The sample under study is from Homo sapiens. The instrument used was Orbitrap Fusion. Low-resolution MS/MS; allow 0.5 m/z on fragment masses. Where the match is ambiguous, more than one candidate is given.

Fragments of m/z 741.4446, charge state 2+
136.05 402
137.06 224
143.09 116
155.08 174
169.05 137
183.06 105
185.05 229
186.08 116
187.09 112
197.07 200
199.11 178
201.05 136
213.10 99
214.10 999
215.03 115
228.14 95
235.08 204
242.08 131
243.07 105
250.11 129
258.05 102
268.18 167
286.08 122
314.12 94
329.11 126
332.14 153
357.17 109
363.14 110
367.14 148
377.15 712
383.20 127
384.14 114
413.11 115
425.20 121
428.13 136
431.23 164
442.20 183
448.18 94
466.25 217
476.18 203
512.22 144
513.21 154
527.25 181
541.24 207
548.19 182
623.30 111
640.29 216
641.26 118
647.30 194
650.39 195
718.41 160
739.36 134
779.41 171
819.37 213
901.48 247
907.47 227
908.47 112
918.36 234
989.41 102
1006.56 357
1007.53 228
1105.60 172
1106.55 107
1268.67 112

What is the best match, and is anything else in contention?
VNYVVQEAIVVIK[Label:13C(6)15N(2)]
Certainty: very high, 99%

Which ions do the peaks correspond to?
136.05 Imm-Y
155.08 y1
197.07 b2-17
214.10 b2
250.11 y2-18
268.18 y2
367.14 y3
377.15 b3
448.18 a4 or y4-18
466.25 y4
476.18 b4
650.39 y6
779.41 y7
907.47 y8
908.47 y8 iso1
1006.56 y9
1007.53 y9 iso1
1105.60 y10
1106.55 y10 iso1
1268.67 y11

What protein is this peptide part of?
AP-1 complex subunit beta-1 (AP1B1, Q10567), residues 403 to 415.

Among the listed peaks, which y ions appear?
y1, y2, y3, y4, y6, y7, y8, y9, y10 and y11.